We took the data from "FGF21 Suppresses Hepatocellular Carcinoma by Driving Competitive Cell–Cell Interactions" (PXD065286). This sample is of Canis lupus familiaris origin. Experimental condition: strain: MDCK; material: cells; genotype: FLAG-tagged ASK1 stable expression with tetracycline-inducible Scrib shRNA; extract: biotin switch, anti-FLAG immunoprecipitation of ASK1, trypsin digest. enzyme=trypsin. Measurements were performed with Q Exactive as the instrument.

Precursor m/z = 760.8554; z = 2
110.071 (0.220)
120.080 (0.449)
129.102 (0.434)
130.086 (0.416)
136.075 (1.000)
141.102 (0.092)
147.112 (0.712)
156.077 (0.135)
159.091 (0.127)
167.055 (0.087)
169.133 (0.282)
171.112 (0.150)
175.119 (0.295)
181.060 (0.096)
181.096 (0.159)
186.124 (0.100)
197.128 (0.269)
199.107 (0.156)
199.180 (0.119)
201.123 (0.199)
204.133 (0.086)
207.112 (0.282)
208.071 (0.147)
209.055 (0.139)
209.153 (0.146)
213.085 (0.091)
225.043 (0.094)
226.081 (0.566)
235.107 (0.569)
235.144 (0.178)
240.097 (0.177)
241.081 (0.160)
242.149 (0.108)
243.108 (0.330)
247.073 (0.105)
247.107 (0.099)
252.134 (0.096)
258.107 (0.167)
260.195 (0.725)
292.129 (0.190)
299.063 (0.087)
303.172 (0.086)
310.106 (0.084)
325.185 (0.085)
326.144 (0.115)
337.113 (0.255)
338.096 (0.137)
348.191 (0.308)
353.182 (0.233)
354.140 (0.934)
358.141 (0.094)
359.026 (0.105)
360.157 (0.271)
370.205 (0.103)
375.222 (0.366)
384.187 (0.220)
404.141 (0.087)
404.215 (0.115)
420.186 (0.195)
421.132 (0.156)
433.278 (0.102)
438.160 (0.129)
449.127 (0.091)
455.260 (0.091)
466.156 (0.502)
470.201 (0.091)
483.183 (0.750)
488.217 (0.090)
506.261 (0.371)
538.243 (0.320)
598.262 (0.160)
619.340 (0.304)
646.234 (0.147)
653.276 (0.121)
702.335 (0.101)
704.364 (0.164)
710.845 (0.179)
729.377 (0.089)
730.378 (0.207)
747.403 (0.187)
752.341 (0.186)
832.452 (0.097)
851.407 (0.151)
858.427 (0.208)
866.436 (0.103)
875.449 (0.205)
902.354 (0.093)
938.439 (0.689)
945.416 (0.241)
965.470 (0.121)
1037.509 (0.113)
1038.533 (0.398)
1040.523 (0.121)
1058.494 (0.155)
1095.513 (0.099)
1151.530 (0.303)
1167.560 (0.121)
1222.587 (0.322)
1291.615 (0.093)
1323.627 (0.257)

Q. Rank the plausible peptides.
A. [Gln->pyro-Glu]-QNQEYQQLMDIK
Confidence in the match: 99%
Runners-up: none in contention

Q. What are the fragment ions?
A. 147.112 y1; 260.195 y2; 375.222 y3; 506.261 y4; 619.340 y5; 747.403 y6; 875.449 y7; 1038.533 y8; 1167.560 y9; 226.081 b2; 354.140 b3; 483.183 b4; 646.234 b5; 902.354 b7; 129.102 y1-H2O; 130.086 y1-NH3; 730.378 y6-NH3; 858.427 y7-NH3; 208.071 b2-H2O; 209.055 b2-NH3; 337.113 b3-NH3; 466.156 b4-NH3; 326.144 a3; 752.341 p-NH3(2+); 240.097 int(QE-H2O); 242.149 int(QL); 243.108 int(NQ); 247.073 int(MD); 258.107 int(QE); 292.129 int(YQ); 360.157 int(LMD); 370.205 int(QQL); 420.186 int(YQQ); 488.217 int(QLMD); 136.075 Imm-Y